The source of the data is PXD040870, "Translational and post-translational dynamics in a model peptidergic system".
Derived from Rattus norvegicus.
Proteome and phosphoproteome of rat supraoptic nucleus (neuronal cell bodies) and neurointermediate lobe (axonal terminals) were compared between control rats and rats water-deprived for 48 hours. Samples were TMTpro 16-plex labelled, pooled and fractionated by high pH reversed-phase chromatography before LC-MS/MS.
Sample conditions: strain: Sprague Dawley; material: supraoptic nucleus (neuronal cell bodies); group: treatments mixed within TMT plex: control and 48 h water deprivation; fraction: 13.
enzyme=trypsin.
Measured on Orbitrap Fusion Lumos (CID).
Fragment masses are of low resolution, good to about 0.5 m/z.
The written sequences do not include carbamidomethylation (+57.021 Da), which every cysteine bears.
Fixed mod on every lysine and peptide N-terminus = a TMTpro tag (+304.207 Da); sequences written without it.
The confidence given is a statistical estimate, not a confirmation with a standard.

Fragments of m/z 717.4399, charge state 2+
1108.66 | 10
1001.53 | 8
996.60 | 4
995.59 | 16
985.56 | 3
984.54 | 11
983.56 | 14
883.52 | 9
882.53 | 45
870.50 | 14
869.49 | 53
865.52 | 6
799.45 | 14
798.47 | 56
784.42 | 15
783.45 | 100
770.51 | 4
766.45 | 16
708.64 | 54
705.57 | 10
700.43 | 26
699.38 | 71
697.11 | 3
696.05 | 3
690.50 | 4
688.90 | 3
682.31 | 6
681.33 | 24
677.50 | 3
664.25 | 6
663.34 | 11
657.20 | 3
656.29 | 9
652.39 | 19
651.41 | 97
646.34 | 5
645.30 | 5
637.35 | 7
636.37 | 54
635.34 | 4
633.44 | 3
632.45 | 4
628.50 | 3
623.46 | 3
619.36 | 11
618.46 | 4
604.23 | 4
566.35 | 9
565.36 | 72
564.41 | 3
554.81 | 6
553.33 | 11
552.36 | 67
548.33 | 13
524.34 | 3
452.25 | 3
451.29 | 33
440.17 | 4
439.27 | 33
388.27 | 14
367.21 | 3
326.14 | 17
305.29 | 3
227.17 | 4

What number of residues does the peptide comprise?
7 amino acid residues.

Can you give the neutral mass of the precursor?
1432.865 Da. Working: subtract the proton mass 1.00728 from the m/z, then multiply by 2.

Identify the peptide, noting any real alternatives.
  SMIFVTK: fairly high

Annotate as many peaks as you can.
451.29 (y1 +K); 552.36 (y2 +T); 651.41 (y3 +V); 798.47 (y4 +F); 636.37 (b3 +SMI); 783.45 (b4 +F); 882.53 (b5 +V); 983.56 (b6 +T); 618.46 (b3-18); 619.36 (b3-17); 865.52 (b5-17); 708.64 (prec-18^2); 452.25 (y1 M+1); 553.33 (y2 M+1); 637.35 (b3 M+1); 652.39 (y3 M+1); 784.42 (b4 M+1); 799.45 (y4 M+1); 883.52 (b5 M+1); 984.54 (b6 M+1)

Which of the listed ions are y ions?
y1, y2, y3 and y4.

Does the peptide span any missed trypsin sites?
Zero missed sites.

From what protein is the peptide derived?
Cytidine and dCMP deaminase domain-containing protein 1 (Cdadc1, A0ABK0LUG3), residues 418 to 424.